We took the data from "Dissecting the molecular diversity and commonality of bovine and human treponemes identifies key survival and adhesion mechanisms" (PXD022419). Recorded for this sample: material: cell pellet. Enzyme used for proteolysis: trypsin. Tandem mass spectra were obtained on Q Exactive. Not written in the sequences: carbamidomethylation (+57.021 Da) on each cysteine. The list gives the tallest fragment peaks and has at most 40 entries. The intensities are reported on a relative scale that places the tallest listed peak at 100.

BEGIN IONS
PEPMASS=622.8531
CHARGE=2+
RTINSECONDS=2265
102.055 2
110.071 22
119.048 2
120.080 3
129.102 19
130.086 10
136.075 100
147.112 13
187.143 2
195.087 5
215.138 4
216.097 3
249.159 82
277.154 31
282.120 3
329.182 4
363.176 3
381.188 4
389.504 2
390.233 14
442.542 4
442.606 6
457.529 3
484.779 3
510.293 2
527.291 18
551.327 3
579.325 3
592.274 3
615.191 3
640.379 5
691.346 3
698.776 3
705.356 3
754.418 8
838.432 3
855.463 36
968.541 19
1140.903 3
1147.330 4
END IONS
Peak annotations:
ion	m/z
immonium Y	136.075
a2	249.159
b7	855.463
b2	277.154
immonium H	110.071
y9	968.541
y1-H2O	129.102
y5	527.291
b3	390.233
y1	147.112
y1-NH3	130.086
y7	754.418
y6	640.379
internal HG	195.087
internal ITN	329.182
internal HGSV	381.188
internal IT	215.138
internal TN	216.097
internal HGS	282.120
y9++	484.779
internal IT-CO	187.143
Interpretation: LYITNIHGSVK
Probability: 0.99
Modifications: none
Theoretical neutral mass: 1243.6925 Da
Mass error: -0.7 ppm
Cleavages seen: 7 of 10
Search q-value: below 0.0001
Neutral mass: 1243.692 Da
Residues the ladder does not order: L1-Y2, G8-V10